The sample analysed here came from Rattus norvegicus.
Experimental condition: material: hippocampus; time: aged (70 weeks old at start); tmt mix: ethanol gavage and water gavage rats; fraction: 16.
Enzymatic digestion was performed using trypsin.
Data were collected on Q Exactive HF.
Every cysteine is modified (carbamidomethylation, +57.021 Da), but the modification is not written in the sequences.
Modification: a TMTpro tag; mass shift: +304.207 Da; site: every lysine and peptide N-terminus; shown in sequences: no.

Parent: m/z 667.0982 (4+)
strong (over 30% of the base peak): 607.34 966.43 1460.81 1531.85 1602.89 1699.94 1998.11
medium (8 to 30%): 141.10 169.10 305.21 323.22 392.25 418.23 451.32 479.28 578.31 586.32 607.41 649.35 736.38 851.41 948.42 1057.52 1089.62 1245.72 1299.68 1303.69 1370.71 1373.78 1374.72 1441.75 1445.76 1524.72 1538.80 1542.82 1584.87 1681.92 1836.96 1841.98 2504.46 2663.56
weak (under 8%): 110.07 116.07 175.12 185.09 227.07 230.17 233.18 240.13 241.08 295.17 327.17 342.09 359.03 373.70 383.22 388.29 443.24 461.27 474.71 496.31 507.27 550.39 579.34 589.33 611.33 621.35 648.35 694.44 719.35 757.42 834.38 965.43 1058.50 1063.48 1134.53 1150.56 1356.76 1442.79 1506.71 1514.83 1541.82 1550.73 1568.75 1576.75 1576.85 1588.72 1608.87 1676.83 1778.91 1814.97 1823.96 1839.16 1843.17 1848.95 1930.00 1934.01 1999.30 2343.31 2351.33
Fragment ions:
m/z 451.32: y(1) +K
m/z 550.39: y(2) +V
m/z 607.41: y(3) +G
m/z 694.44: y(4) +S
m/z 1089.62: y(8)
m/z 1245.72: y(9) +R
m/z 1373.78: y(10) +Q
m/z 1460.81: y(11) +S
m/z 1531.85: y(12) +A
m/z 1602.89: y(13) +A
m/z 1699.94: y(14) +P
m/z 1814.97: y(15) +D
m/z 1930.00: y(16) +D
m/z 392.25: b(1) +S
m/z 479.28: b(2) +S
m/z 607.34: b(3) +Q
m/z 736.38: b(4) +E
m/z 851.41: b(5) +D
m/z 966.43: b(6) +D
m/z 1063.48: b(7) +P
m/z 1134.53: b(8) +A
m/z 1576.75: b(12)
m/z 1058.50: b(18)^2
m/z 1356.76: y(10)-NH3
m/z 1442.79: y(11)-H2O
m/z 1514.83: y(12)-NH3
m/z 757.42: y(12)-H2O^2
m/z 1584.87: y(13)-H2O
m/z 1681.92: y(14)-H2O
m/z 461.27: b(2)-H2O
m/z 589.33: b(3)-H2O
m/z 719.35: b(4)-NH3
m/z 834.38: b(5)-NH3
m/z 948.42: b(6)-H2O
m/z 579.34: a(3)
m/z 141.10: int. PA-CO
m/z 169.10: int. PA
m/z 185.09: int. PS
m/z 240.13: int. PAA
m/z 327.17: int. PAAS
m/z 443.24: int. ASQR
m/z 611.33: int. PAASQR
m/z 305.21: intact tag
Best hit: SSQEDDPAASQRPPSNSGVK [99%]
Error: +1.4 ppm
Backbone bonds with an ion: 16 of 19
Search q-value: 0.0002
Residues whose order the peaks leave open: P13-N16